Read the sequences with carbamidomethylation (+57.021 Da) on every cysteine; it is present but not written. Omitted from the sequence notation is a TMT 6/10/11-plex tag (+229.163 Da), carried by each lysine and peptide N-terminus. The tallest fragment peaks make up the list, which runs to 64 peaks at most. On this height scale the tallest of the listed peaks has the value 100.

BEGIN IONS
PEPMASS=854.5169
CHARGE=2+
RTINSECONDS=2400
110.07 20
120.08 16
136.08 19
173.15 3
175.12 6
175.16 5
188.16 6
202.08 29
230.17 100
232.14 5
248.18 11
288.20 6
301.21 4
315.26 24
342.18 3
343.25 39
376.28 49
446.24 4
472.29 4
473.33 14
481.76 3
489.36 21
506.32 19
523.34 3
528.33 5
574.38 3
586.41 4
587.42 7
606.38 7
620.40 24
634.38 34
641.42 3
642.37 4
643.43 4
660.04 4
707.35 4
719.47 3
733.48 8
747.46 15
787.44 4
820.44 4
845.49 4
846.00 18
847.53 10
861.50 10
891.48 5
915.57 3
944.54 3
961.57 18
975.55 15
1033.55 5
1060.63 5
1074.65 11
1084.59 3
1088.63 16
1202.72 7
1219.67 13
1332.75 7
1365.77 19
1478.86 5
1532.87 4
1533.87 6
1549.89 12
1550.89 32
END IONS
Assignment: IYQINNLMLK (low); or IYQINNLMIK (low)
Leucine and isoleucine cannot be told apart here.
Fragment ions for the first candidate: 376.28: y(1), 489.36: y(2), 620.40: y(3), 733.48: y(4), 847.53: y(5), 961.57: y(6), 1074.65: y(7), 1202.72: y(8), 1365.77: y(9), 343.25: b(1), 506.32: b(2), 634.38: b(3), 747.46: b(4), 861.50: b(5), 975.55: b(6), 1088.63: b(7), 1219.67: b(8), 1332.75: b(9), 944.54: y(6)-NH3, 315.26: a(1), 606.38: a(3), 719.47: a(4), 1060.63: a(7), 846.00: p-NH3^2, 342.18: internal INN, 136.08: Imm-Y, 230.17: intact tag

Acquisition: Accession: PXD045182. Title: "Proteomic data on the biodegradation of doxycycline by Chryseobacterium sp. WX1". Derived from Chryseobacterium sp. P567. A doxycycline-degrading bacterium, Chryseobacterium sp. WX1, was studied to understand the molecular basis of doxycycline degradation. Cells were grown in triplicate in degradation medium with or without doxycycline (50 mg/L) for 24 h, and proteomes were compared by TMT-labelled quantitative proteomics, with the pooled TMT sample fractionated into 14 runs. Sample conditions: strain: WX1; material: cells; time: 24 h; medium: doxycycline degradation medium. enzyme=trypsin. Acquisition details: instrument Orbitrap Exploris 480, fragmentation HCD.